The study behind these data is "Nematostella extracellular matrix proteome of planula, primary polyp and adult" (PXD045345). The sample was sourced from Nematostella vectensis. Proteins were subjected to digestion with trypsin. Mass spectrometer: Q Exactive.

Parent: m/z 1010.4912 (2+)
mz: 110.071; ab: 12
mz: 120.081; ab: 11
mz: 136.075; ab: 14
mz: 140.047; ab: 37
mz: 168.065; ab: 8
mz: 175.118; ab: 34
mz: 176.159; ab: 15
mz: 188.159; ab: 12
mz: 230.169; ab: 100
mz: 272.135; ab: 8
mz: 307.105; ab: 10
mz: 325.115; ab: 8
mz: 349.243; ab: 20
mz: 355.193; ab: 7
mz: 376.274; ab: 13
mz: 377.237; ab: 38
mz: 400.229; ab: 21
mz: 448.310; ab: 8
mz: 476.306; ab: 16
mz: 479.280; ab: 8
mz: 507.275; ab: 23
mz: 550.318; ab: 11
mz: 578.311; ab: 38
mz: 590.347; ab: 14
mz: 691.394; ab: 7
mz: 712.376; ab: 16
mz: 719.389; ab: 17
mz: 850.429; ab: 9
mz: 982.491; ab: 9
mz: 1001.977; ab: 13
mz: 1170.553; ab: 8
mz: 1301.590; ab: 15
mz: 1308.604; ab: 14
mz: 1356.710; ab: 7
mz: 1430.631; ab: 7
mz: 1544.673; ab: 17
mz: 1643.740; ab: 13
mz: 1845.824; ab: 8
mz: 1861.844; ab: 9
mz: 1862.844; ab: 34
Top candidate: [TMT6plex]-FVNEMNGSAEFYLNR
ID confidence: 99%
Next best: none close
Mods: a TMT 6/10/11-plex tag on the N-terminus
Elemental formula: C87[13C]4H135N22[15N]O27S
Calculated mass: 2018.9723 Da
Bond coverage: 7 of 14
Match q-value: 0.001
Protein: Adenylyl cyclase-associated protein (NEMVEDRAFT_v1g161560, A7RQH5)
Residues: 149-163
Fragment assignments:
mz: 110.071; ab: 12; label: n/a
mz: 120.081; ab: 11; label: immonium F
mz: 136.075; ab: 14; label: immonium Y
mz: 140.047; ab: 37; label: n/a
mz: 168.065; ab: 8; label: n/a
mz: 175.118; ab: 34; label: y1
mz: 176.159; ab: 15; label: n/a
mz: 188.159; ab: 12; label: n/a
mz: 230.169; ab: 100; label: cleaved tag
mz: 272.135; ab: 8; label: y2-NH3
mz: 307.105; ab: 10; label: n/a
mz: 325.115; ab: 8; label: n/a
mz: 349.243; ab: 20; label: a1
mz: 355.193; ab: 7; label: n/a
mz: 376.274; ab: 13; label: n/a
mz: 377.237; ab: 38; label: b1
mz: 400.229; ab: 21; label: n/a
mz: 448.310; ab: 8; label: a2
mz: 476.306; ab: 16; label: b2
mz: 479.280; ab: 8; label: n/a
mz: 507.275; ab: 23; label: n/a
mz: 550.318; ab: 11; label: n/a
mz: 578.311; ab: 38; label: n/a
mz: 590.347; ab: 14; label: b3
mz: 691.394; ab: 7; label: a4
mz: 712.376; ab: 16; label: y5
mz: 719.389; ab: 17; label: b4
mz: 850.429; ab: 9; label: b5
mz: 982.491; ab: 9; label: n/a
mz: 1001.977; ab: 13; label: p-NH3(2+)
mz: 1170.553; ab: 8; label: y10
mz: 1301.590; ab: 15; label: y11
mz: 1308.604; ab: 14; label: b10
mz: 1356.710; ab: 7; label: n/a
mz: 1430.631; ab: 7; label: y12
mz: 1544.673; ab: 17; label: y13
mz: 1643.740; ab: 13; label: y14
mz: 1845.824; ab: 8; label: n/a
mz: 1861.844; ab: 9; label: n/a
mz: 1862.844; ab: 34; label: n/a